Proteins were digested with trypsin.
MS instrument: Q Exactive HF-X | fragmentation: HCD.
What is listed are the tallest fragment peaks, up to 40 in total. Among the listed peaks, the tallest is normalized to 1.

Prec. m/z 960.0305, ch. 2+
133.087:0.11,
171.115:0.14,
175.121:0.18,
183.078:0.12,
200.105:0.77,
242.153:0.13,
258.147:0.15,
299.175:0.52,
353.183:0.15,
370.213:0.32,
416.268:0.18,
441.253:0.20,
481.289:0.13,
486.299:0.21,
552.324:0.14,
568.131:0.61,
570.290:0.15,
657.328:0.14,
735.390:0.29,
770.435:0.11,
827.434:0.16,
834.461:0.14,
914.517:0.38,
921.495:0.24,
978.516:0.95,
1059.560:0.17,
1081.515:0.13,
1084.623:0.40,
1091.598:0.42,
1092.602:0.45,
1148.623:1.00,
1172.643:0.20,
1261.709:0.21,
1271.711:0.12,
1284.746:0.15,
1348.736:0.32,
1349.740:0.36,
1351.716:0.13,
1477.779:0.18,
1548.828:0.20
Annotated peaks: {"171.115": "b2", "258.147": "b3", "486.299": "y4", "1059.560": "y9", "1172.643": "y10", "1271.711": "y11", "1548.828": "y14"}
Candidates, best first:
1. VASLGGYVIATTHYPELK, high
PTMs: none; Error: +13.8 ppm; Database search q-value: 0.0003; Order not shown by the fragments: V1-A2, G5-Y7, A10-Y14, P15-K18
Further peaks fit a co-eluting peptide: AQVAAESLGLGSVTM(+15.99)AGALR, 2+, precursor 959.51. Ions: y1 175.121, b2 200.105, b3 299.175, b4 370.213, y4 416.268, b5 441.253, b7 657.328, y7 735.390, b9 827.434, y8 834.461, y9 921.495, y10 978.516, y11 1091.598, y12 1148.623, y13 1261.709, y14 1348.736, y15 1477.779